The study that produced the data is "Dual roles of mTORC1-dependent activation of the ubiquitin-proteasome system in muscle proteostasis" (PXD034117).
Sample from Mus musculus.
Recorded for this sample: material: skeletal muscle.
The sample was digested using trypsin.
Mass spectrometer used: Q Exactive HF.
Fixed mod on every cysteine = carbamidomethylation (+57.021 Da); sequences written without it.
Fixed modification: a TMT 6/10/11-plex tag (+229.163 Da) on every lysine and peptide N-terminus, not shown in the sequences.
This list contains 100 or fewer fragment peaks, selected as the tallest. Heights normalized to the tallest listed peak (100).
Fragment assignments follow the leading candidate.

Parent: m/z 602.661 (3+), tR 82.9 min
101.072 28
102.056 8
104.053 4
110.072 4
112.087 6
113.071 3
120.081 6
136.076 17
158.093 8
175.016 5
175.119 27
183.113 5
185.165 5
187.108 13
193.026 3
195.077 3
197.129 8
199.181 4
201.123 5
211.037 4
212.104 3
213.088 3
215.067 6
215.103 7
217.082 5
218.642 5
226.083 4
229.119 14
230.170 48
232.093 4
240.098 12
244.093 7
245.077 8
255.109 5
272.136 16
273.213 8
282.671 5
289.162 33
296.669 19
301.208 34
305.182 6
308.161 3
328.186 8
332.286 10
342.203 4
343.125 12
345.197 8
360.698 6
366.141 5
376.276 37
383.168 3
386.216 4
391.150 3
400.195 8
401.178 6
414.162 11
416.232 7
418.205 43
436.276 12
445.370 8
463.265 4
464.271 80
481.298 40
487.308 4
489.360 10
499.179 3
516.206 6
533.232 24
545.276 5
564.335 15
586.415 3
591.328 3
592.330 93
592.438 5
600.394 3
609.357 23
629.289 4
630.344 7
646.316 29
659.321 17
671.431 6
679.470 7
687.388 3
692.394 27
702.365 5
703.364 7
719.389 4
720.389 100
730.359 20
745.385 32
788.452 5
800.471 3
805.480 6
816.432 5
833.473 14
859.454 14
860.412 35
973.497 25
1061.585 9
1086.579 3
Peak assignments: 175.119 is y(1) +R, 289.162 is y(2) +N, 418.205 is y(3) +E, 533.232 is y(4) +D, 646.316 is y(5) +L, 745.385 is y(6) +V, 860.412 is y(7) +D, 973.497 is y(8) +L, 1086.579 is y(9) +I, 301.208 is b(1) +A, 464.271 is b(2) +Y, 592.330 is b(3) +Q, 720.389 is b(4) +Q, 833.473 is b(5) +I, 1061.585 is b(7) +LD, 158.093 is y(1)-NH3, 272.136 is y(2)-NH3, 400.195 is y(3)-H2O, 401.178 is y(3)-NH3, 516.206 is y(4)-NH3, 629.289 is y(5)-NH3, 703.364 is b(4)-NH3, 273.213 is a(1), 436.276 is a(2), 564.335 is a(3), 692.394 is a(4), 805.480 is a(5), 187.108 is internal DV-CO, 201.123 is internal LD-CO, 215.103 is internal DV, 217.082 is internal DE-CO, 226.083 is internal EN-H2O, 229.119 is internal LD, 244.093 is internal EN, 245.077 is internal DE, 328.186 is internal LDV, 342.203 is internal ILD, 101.072 is Imm-Q, 102.056 is Imm-E, 112.087 is Imm-R-NH3, 136.076 is Imm-Y, 230.170 is tag ion
Proposed sequence: AYQQILDVLDENR (prob. 99%)
PTMs: only the fixed ones | Chemical formula: C76[13C]4H129N20[15N]O26 | Share of listed intensity explained: 67% | From protein: Mitochondrial fission factor (Mff, Q6PCP5) | Position in protein: 187-199 | Organism: Mus musculus | Stretches of unproven order: none